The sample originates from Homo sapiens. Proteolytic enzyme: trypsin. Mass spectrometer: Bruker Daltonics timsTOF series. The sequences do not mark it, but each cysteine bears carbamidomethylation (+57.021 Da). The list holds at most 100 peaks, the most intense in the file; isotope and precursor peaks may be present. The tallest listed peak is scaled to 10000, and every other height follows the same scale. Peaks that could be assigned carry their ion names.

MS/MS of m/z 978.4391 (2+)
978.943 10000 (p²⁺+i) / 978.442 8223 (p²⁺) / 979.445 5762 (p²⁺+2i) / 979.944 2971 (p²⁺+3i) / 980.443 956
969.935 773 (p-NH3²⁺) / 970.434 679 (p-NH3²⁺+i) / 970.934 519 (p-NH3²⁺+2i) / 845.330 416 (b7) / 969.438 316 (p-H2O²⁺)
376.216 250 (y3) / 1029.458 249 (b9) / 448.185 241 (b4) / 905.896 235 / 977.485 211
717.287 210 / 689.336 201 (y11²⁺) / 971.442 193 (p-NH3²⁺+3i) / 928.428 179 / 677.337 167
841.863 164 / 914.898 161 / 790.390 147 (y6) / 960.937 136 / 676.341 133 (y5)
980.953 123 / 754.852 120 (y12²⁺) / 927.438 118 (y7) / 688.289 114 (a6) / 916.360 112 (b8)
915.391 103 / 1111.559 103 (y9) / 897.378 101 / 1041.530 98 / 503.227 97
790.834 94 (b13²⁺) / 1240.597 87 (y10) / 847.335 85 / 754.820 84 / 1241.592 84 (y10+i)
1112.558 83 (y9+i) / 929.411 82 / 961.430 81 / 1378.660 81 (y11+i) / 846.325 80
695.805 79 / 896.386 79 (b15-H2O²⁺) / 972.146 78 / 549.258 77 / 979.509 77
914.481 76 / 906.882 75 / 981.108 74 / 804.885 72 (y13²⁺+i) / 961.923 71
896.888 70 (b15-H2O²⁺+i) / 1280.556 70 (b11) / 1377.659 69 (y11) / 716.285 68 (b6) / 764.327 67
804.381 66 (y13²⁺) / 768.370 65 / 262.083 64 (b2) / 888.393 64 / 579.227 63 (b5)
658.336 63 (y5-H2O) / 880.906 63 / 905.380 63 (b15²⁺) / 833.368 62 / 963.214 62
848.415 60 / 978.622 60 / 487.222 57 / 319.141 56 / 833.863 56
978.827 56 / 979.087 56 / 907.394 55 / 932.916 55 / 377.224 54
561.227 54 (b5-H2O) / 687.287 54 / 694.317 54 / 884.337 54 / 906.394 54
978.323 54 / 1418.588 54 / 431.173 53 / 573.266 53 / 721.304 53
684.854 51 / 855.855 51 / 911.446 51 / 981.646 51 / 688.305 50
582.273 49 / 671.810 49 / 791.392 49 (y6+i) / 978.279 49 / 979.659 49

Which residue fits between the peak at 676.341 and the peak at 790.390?
The gap amounts to 114.049; the matching residue is asparagine (N) at residue mass 114.043.

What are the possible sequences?
TCSVMHEALHNHYTQK
Est. probability: 0.99
Other candidates: none found

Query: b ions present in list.
b2, b4, b5, b6, b7, b8, b9, b11, b13 and b15.

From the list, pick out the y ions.
y3, y5, y6, y7, y9, y10, y11, y12 and y13.

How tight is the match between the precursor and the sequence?
Referenced to the computed m/z of 978.4462, the error is -7.2 ppm.